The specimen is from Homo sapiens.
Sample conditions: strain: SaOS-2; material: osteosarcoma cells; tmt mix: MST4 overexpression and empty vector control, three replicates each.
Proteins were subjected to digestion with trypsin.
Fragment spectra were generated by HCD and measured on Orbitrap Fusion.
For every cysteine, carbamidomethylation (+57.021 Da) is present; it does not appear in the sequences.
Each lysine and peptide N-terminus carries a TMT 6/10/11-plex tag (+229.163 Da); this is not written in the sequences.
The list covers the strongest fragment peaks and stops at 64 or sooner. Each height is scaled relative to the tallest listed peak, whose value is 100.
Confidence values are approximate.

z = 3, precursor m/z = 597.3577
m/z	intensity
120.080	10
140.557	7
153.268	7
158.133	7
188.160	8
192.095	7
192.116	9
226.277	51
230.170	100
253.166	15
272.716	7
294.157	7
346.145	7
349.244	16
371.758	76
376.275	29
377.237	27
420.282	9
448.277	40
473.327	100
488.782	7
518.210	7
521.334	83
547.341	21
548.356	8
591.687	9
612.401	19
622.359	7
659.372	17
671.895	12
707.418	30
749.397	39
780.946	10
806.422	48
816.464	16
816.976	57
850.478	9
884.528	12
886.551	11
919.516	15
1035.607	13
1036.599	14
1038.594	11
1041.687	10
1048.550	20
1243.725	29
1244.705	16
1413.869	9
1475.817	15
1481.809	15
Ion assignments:
120.080,imm(F)
230.170,whole tag
349.244,a1
371.758,y4++
376.275,y1
377.237,b1
420.282,a2
448.277,b2
473.327,y2
521.334,y7++
547.341,b3
591.687,precursor-NH3+++
612.401,y3-NH3
622.359,y9++
659.372,b10++
671.895,y10++
707.418,y11++
749.397,b5
806.422,b6
919.516,b7
1048.550,b8
1243.725,y9
Sequence: FAVSDGLELRPK
Confidence: very strong, 99%
PTMs: only the fixed ones | Chemical formula: C76[13C]8H138N18[15N]2O22 | Calculated monoisotopic mass: 1789.0504 Da | Explained intensity: 67% | Bonds covered: 9 of 11 | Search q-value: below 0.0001 | From protein: Solute carrier family 25 member 32 (SLC25A32, Q9H2D1) | Protein positions: 50-61 | Organism: Homo sapiens | Precursor neutral mass: 1789.051 Da | Residues whose order the peaks leave open: S4-D5, L9-R10